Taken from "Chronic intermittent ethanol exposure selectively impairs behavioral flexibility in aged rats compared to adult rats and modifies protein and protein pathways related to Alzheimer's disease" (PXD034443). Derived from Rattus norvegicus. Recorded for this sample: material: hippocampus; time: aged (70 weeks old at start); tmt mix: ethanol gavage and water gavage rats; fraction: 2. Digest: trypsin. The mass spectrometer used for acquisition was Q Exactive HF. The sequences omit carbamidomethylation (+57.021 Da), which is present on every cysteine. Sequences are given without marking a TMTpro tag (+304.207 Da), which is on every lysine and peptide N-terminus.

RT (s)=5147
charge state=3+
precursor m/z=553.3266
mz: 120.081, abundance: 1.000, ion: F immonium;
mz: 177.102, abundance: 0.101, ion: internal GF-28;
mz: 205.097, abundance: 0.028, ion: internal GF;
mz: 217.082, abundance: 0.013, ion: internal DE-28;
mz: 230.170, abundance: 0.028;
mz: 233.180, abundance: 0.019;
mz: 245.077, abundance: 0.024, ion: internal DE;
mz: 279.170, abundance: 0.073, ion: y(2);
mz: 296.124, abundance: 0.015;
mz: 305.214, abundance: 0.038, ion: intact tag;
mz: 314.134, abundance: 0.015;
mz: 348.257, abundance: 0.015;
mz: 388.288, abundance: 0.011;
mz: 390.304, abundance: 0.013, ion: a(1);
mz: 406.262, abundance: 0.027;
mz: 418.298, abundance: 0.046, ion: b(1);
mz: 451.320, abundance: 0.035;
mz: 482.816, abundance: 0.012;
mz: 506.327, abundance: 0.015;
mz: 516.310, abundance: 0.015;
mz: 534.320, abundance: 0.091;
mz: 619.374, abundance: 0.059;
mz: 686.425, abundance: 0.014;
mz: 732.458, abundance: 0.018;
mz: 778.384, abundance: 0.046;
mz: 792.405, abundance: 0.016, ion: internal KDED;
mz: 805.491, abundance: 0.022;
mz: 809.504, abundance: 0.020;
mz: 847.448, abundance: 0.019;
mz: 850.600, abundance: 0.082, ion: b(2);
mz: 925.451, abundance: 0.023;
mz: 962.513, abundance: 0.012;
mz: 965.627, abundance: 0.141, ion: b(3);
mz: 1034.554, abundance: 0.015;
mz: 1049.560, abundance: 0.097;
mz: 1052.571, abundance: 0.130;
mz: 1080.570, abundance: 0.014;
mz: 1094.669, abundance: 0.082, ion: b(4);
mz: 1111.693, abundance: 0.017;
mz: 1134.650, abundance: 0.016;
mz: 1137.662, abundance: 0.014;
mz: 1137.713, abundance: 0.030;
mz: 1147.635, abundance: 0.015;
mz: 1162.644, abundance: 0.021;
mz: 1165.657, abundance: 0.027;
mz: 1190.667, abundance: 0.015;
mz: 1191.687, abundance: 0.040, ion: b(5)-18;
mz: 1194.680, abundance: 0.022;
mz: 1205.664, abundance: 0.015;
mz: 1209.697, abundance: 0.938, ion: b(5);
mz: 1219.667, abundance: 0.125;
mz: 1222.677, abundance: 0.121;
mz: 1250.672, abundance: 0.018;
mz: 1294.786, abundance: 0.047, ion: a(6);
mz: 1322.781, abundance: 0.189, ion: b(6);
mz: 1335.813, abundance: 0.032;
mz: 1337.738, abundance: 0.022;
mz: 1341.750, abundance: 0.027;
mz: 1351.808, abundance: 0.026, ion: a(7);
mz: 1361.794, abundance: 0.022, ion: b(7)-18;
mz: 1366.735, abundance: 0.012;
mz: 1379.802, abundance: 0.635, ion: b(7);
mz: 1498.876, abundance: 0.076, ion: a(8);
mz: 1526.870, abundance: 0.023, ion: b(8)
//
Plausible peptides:
* LKDEDLGFL - 0.99
Mods: only the fixed ones | Elemental formula: C64[13C]14H126N12[15N]4O22 | Mass error: -0.2 ppm | Cleavages seen: 8 of 8 | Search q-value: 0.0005 | Residues the ladder does not order: none